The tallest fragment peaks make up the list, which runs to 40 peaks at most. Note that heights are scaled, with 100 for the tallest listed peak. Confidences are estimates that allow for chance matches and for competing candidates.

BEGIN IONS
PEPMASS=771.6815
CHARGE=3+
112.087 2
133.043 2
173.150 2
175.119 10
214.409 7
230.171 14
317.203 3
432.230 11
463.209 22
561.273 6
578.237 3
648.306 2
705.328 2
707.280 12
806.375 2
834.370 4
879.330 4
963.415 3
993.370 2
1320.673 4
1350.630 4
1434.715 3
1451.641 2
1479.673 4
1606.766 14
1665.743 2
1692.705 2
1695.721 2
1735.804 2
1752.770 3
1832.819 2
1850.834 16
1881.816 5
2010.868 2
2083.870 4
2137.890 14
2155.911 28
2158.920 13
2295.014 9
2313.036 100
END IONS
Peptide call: [+229.1629]-SDESGEEK[+229.1629]NGDEDC[+57.0215]QR
Confidence: 99%
Modifications: a TMT 6/10/11-plex tag on the N-terminus, a TMT 6/10/11-plex tag on K8 and carbamidomethylation on C14 | Chemical formula: C84[13C]8H147N25[15N]2O40S | Cleavages seen: 14 of 15 | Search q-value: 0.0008 | Protein match: La-related protein 1 (LARP1, Q6PKG0) | Protein positions: 225-240 | Species: Homo sapiens | Observed mass: 2312.023 Da | Order not fixed by the main ion series: G10-D11
Matched peaks: 112.087 -> immonium R-NH3, 133.043 -> immonium C(cam), 175.119 -> y1+, 230.171 -> intact tag, 317.203 -> b1+, 432.230 -> b2+, 463.209 -> y3+, 561.273 -> b3+, 578.237 -> y4+, 648.306 -> b4+, 705.328 -> b5+, 707.280 -> y5+, 806.375 -> a6+, 834.370 -> b6+, 879.330 -> y7+, 963.415 -> b7+, 993.370 -> y8+, 1320.673 -> b8+, 1350.630 -> y9+, 1434.715 -> b9+, 1479.673 -> y10+, 1606.766 -> b11+, 1665.743 -> y12+, 1735.804 -> b12+, 1752.770 -> y13+, 1832.819 -> b13-H2O+, 1850.834 -> b13+, 1881.816 -> y14+, 2010.868 -> b14+, 2313.036 -> precursor+

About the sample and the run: Biological source: Homo sapiens. The sample: strain: iPSC line with NKX2-1 GFP and SFTPC tdTomato reporters; material: iPSC-derived alveolar epithelial type 2 cells; genotype: doxycycline-inducible KRAS G12D in AAVS1; extract: whole proteome; tmt mix: doxycycline vs vehicle. Digested with trypsin. Spectra from Q Exactive HF-X. Fragments with a clear isotope pattern were recalculated as singly charged ions.